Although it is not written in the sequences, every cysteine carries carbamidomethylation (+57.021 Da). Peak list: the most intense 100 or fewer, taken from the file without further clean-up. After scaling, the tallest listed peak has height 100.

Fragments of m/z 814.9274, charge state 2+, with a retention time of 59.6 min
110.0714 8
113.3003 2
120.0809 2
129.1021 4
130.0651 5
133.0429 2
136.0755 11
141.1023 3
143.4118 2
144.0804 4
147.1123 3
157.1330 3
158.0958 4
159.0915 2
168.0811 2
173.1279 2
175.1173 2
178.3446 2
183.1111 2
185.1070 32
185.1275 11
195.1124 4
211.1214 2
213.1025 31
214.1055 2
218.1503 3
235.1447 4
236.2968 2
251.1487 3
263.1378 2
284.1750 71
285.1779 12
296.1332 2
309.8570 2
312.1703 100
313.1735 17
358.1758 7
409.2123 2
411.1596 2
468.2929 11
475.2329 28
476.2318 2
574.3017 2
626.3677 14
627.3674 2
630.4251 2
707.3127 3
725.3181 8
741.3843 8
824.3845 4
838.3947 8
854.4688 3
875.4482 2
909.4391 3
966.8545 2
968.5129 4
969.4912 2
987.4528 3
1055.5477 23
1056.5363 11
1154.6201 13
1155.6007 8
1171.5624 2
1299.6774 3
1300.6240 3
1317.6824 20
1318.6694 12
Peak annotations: 147.1123: y1 +K, 218.1503: y2 +A, 468.2929: y4 +HI, 626.3677: y6 +GT, 741.3843: y7 +D, 854.4688: y8 +I, 968.5129: y9 +N, 1055.5477: y10 +S, 1154.6201: y11 +V, 1317.6824: y12 +Y, 312.1703: b2 +(+26.02)-VW, 475.2329: b3 +Y, 574.3017: b4 +V, 129.1021: y1-H2O, 1299.6774: y12-H2O, 284.1750: a2, 157.1330: int IA-CO, 185.1275: int IA, 235.1447: int YV-CO, 251.1487: int HI, 263.1378: int YV, 296.1332: int GTH, 411.1596: int DGTH, 110.0714: imm. H, 136.0755: imm. Y, 159.0915: imm. W, 285.1779: a2 13C, 313.1735: b2 13C, 476.2318: b3 13C, 627.3674: y6 13C
Proposed peptides:
1) (+26.02)-VWYVSNIDGTHIAK, probability 80%
2) none of these, probability 20%
Measured neutral mass: 1627.840 Da

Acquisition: The sample was sourced from Homo sapiens. Proteins were cut into peptides with trypsin. Which instrument? Q Exactive HF.